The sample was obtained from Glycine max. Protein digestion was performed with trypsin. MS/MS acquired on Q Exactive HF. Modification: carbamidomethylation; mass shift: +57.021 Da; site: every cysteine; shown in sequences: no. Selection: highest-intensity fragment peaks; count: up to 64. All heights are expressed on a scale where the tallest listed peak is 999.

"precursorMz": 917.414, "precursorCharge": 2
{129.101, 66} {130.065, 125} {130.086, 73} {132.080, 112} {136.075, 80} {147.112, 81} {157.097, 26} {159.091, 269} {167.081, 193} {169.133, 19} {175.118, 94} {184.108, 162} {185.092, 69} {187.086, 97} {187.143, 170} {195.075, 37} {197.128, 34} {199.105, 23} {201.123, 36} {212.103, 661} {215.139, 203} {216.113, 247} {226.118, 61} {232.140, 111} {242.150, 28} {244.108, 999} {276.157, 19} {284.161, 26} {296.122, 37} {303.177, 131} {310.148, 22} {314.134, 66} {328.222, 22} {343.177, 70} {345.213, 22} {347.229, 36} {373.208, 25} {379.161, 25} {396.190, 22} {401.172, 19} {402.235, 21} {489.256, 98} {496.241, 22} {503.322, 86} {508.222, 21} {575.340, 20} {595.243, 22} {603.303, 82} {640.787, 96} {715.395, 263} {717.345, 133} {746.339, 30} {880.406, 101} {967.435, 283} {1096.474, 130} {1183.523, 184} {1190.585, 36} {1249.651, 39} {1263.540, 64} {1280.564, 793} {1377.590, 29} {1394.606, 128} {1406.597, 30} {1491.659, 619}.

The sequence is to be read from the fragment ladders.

The precursor ion (m/z 917.414, charge 2+) has a neutral mass of 1832.813 Da.

y ladder as read from the C-terminus, with water plus a proton (19.018) as the base:
y1 175.118: +156.100 = R
y2 232.140: +57.022 = G
y3 303.177: +71.037 = A
y4 489.256: +186.079 = W
y5 603.303: +114.047 = N
y6 717.345: +114.042 = N
y7 880.406: +163.061 = Y
y8 967.435: +87.029 = S
y9 1096.474: +129.039 = E
y10 1183.523: +87.049 = S
y11 1280.564: +97.041 = P
y12 1394.606: +114.042 = N
y13 1491.659: +97.053 = P
Intact peptide (MH+) less the final y ion: 342.16 = perhaps R + W (order unknown)

The b ions, taken from the N-terminus, build up from a proton (1.007):
b2 244.108: +243.101 = perhaps D + Q, or E + N, or G + W (order unknown)
b3 343.177: +99.069 = V

What the steps support is [gap 243.101]VPNPSESYNNWAGR; they leave the rest open.

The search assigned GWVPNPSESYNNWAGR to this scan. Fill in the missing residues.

Gap 243.101 -> GW (243.101)
Whole peptide: calculated 1832.823 Da, measured 1832.813.

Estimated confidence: 90%
Annotation:
mz,ion
136.075,immonium Y
157.097,int PS-CO
159.091,immonium W
167.081,int PS-H2O
169.133,int VP-CO
175.118,y1
184.108,int PN-CO
185.092,int PS
197.128,int VP
212.103,int PN
216.113,a2
232.140,y2
244.108,b2
296.122,int PSE-H2O
303.177,y3
314.134,int PSE
343.177,b3
396.190,int PNPS
489.256,y4
603.303,y5
640.787,y11++
717.345,y6
746.339,y13++
880.406,y7
967.435,y8
1096.474,y9
1183.523,y10
1263.540,y11-NH3
1280.564,y11
1377.590,y12-NH3
1394.606,y12
1491.659,y13